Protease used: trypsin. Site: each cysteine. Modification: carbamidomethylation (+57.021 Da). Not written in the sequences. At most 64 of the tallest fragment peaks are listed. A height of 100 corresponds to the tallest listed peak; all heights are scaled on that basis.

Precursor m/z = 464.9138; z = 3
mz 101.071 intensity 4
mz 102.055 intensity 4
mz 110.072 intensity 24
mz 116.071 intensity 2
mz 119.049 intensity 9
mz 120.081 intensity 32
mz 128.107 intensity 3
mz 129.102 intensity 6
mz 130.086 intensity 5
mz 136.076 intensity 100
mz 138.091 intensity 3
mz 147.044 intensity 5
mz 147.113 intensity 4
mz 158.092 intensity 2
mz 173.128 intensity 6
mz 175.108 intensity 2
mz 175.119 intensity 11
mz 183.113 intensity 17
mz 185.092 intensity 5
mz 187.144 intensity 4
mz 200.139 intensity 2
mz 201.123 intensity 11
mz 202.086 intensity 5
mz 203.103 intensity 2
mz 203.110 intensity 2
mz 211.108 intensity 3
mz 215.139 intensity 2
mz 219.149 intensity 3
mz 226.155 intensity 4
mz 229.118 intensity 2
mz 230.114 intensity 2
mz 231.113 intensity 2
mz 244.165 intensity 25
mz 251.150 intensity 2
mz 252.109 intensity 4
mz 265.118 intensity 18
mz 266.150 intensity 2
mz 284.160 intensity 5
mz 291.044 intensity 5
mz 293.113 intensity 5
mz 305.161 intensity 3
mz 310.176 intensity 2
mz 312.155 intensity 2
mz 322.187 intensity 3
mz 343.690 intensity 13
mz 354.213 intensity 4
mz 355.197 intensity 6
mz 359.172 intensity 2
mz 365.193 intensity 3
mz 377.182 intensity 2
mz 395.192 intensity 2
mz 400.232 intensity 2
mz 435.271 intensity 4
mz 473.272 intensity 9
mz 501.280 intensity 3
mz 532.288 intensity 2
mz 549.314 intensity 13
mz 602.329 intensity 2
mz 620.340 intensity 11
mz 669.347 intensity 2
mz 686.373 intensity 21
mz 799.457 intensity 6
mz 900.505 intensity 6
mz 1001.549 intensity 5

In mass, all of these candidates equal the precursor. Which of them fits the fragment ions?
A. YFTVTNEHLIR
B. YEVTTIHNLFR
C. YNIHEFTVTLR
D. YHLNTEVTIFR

B

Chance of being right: 99%
Annotated peaks:
y1: 175.119
y2: 322.187
y3: 435.271
y4: 549.314
y5: 686.373
y5++: 343.690
y6: 799.457
y6++: 400.232
y7: 900.505
y8: 1001.549
y8++: 501.280
b2: 293.113
y1-NH3: 158.092
y2-NH3: 305.161
y4-NH3: 532.288
y5-NH3: 669.347
a2: 265.118
int. VT-CO: 173.128
int. TT-CO: 175.108
int. VT-H2O: 183.113
int. TT-H2O: 185.092
int. TI-CO: 187.144
int. VT: 201.123
int. TT: 203.103
int. EV-H2O: 211.108
int. TI: 215.139
int. EV: 229.118
int. IH: 251.150
int. HN: 252.109
int. IHN: 365.193
imm(E): 102.055
imm(H): 110.072
imm(F): 120.081
imm(Y): 136.076